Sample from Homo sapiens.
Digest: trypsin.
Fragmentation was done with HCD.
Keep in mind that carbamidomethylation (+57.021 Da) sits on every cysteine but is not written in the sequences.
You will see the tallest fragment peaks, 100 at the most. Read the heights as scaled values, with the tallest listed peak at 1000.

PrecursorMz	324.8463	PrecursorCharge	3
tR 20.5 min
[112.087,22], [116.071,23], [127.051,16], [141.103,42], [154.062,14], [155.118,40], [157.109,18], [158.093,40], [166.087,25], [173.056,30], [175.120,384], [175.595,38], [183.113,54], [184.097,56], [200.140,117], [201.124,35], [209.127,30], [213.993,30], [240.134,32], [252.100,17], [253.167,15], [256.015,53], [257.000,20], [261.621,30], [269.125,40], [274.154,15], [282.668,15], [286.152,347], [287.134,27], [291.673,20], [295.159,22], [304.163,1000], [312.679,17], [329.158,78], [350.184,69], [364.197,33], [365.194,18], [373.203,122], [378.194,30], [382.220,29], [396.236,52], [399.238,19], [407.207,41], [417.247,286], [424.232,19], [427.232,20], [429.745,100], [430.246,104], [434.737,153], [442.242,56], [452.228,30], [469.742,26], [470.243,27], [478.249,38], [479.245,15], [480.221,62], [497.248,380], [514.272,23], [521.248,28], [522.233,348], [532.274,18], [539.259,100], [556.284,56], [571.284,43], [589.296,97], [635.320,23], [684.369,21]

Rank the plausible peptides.
NLRGDIER
Reliability: 99%
Competing matches: none

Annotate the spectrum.
- y1, 175.120
- y2, 304.163
- y3, 417.247
- y3^2, 209.127
- y4, 532.274
- y5, 589.296
- y6^2, 373.203
- y7^2, 429.745
- b5, 556.284
- y1-H2O, 157.109
- y1-NH3, 158.093
- y2-H2O, 286.152
- y2-NH3, 287.134
- y3-H2O, 399.238
- y5-H2O, 571.284
- y6-H2O^2, 364.197
- b4-NH3, 424.232
- b5-NH3, 539.259
- a2, 200.140
- internal GD, 173.056
- internal RGD, 329.158
- internal LRGD, 442.242
- immonium R-NH3, 112.087
- y7^2 13C, 430.246

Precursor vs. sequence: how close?
The calculated m/z equals 324.8456; accordingly, the error equals +2.3 ppm.

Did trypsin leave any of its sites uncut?
1: after R3.